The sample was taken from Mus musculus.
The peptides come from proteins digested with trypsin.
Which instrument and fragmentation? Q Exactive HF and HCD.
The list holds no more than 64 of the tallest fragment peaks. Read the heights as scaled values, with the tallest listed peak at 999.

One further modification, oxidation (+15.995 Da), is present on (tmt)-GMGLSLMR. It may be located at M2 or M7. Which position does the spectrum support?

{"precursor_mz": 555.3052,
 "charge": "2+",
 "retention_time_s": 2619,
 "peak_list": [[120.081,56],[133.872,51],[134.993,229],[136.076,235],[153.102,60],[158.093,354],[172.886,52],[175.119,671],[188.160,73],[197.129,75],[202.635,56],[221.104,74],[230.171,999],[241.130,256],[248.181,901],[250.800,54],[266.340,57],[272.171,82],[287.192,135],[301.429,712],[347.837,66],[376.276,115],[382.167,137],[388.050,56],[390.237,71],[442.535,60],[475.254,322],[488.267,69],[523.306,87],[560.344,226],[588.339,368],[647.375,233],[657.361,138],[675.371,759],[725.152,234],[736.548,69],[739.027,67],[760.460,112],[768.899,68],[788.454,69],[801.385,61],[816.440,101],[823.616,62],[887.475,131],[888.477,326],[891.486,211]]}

M7 is the modified position, so the peptide reads (tmt)-GMGLSLM(ox)R. Agreement with b3 at 475.254, b4 at 588.339 and b5 at 675.371 is found for M7 but not for M2.

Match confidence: 99%
Marked peaks: 158.093 y1-NH3; 175.119 y1; 230.171 intact tag; 287.192 b1; 390.237 a2; 475.254 b3; 523.306 precursor-CH4SO++; 560.344 a4; 588.339 b4; 647.375 a5; 657.361 b5-H2O; 675.371 b5; 760.460 a6; 788.454 b6